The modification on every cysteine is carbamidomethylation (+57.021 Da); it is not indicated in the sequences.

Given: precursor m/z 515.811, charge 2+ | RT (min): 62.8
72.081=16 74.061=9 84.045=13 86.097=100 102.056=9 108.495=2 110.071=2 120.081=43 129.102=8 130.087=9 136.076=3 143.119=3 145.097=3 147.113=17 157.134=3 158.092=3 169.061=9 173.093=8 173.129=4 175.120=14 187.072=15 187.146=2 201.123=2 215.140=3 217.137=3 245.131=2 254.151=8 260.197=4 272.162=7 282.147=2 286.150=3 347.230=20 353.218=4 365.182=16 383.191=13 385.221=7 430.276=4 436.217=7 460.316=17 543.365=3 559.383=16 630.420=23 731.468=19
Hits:
#1 EGLTAVISIK, 99%
Modifications: none
Molecular formula: C46H83N11O15
Backbone bonds with an ion: 8 of 9
Protein match: DNA gyrase subunit B (gyrB, A0AAJ5VBE1)
Residues: 366-375
Precursor neutral mass: 1029.607 Da
Labelled peaks: 72.081 immonium V; 74.061 immonium T; 84.045 immonium E-H2O; 86.097 immonium L/I; 102.056 a1; 129.102 y1-H2O; 130.087 y1-NH3; 145.097 internal TA-CO; 147.113 y1; 169.061 b2-H2O; 173.093 internal TA; 173.129 internal IS-CO; 187.072 b2; 187.146 internal LT-CO; 201.123 internal IS; 215.140 internal LT; 260.197 y2; 272.162 a3; 282.147 b3-H2O; 347.230 y3; 383.191 b4-H2O; 460.316 y4; 559.383 y5; 630.420 y6; 731.468 y7

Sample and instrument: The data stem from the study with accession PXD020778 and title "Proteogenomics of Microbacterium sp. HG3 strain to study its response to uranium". Sample from Microbacterium sp. Sample conditions: strain: HG3. Cleaved with trypsin. Note that the instrument was Q Exactive HF.